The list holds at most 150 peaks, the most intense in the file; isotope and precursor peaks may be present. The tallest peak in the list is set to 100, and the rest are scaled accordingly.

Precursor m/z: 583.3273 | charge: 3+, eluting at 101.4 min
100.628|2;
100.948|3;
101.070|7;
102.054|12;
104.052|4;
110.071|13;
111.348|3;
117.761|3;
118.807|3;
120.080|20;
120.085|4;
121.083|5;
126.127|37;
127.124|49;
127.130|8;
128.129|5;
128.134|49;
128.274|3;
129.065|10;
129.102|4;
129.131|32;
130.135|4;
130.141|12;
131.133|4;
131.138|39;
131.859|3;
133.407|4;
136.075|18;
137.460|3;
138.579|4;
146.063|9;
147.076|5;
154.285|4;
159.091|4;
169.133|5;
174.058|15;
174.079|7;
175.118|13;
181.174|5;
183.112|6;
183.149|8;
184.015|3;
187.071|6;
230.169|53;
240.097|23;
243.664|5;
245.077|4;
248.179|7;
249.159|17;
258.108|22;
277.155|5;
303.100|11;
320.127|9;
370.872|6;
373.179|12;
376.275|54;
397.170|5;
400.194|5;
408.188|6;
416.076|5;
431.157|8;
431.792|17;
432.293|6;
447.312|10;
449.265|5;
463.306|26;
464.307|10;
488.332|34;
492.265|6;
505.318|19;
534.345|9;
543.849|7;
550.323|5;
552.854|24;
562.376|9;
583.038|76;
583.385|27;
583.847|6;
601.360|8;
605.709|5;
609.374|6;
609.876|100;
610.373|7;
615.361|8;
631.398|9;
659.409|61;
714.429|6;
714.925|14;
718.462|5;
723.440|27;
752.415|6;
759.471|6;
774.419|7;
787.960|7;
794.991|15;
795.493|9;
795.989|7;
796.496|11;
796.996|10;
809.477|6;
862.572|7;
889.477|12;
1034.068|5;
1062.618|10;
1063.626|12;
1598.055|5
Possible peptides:
  (ac)-MEQVNELK(tmt)EK(tmt) (confident)
PTMs: acetylation on the N-terminus, a TMT 6/10/11-plex tag on K8 and a TMT 6/10/11-plex tag on K10; Precursor error: +0.5 ppm; Explained intensity: 57%; Cleavages seen: 9 of 9; Protein: Stress-induced-phosphoprotein 1 (STIP1, A0ABI8AM07); Location: 1-10; Species: Felis catus; Precursor neutral mass: 1746.960 Da
Annotated peaks:
- immonium Q, 101.07
- immonium E, 102.05
- immonium M, 104.05
- reporter, 126.13
- reporter, 127.12
- reporter, 127.13
- reporter, 128.13
- reporter, 128.13
- reporter, 129.13
- reporter, 130.14
- reporter, 130.14
- reporter, 131.13
- reporter, 131.14
- a1, 146.06
- b1, 174.06
- tag ion, 230.17
- EQ-H2O internal, 240.10
- EQ internal, 258.11
- b2, 303.10
- y1, 376.28
- b3, 431.16
- y3^2, 431.79
- y3^2+i, 432.29
- y4^2, 488.33
- y2, 505.32
- y5-H2O^2, 543.85
- y5^2, 552.85
- y6-NH3^2, 601.36
- y6^2, 609.88
- y6^2+i, 610.37
- y7^2, 659.41
- y8-H2O^2, 714.43
- y8-NH3^2, 714.93
- y8^2, 723.44
- y9^2, 787.96
- y3, 862.57

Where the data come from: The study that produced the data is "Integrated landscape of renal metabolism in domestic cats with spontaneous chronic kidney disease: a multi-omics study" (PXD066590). Source organism: Felis catus. Conditions of this sample: material: kidney cortex. The digesting enzyme was trypsin. Acquisition instrument: Orbitrap Fusion Lumos.